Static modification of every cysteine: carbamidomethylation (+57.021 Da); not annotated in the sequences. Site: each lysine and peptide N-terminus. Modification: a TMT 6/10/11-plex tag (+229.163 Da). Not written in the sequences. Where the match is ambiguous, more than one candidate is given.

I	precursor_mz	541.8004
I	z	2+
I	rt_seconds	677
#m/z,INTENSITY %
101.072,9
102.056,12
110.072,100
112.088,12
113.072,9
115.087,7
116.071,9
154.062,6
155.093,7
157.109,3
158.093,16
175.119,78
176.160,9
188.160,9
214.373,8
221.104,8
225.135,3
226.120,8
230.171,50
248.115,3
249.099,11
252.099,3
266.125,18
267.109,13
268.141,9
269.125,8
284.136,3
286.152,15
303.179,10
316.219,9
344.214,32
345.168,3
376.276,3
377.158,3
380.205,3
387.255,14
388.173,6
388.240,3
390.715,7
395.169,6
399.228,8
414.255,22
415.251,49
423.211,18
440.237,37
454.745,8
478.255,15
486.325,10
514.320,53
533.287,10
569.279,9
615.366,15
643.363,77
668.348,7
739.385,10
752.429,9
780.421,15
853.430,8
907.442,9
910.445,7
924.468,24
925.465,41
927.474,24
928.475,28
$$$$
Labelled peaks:
y1+: 175.119
y2+: 303.179
y3+: 440.237
y4+: 569.279
y5+: 668.348
y6+: 739.385
b1+: 344.214
b2+: 415.251
b3+: 514.320
b4+: 643.363
b5+: 780.421
b5++: 390.715
b6++: 454.745
y1-H2O+: 157.109
y1-NH3+: 158.093
y2-NH3+: 286.152
y3-NH3+: 423.211
a1+: 316.219
a2+: 387.255
a3+: 486.325
a4+: 615.366
a5+: 752.429
precursor-NH3++: 533.287
internal-EH-H2O: 249.099
internal-HQ: 266.125
internal-EH: 267.109
internal-EHQ-H2O: 377.158
internal-EHQ: 395.169
immonium Q: 101.072
immonium E: 102.056
immonium H: 110.072
immonium R-NH3: 112.088
intact tag: 230.171
Potential peptides:
* NAVEHQR	99%
Mods: only the fixed ones
Molecular formula: C42[13C]4H76N15[15N]O14
Theoretical neutral mass: 1081.5831 Da
Bond coverage: 6 of 6
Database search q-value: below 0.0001
Protein match: Kinectin (Ktn1, Q61595)
Species: Mus musculus
Neutral mass: 1081.586 Da

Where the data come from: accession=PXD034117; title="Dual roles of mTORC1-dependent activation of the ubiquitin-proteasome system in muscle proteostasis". Source species: Mus musculus. Experimental condition: material: skeletal muscle. Digestion: trypsin. Recorded on Q Exactive HF.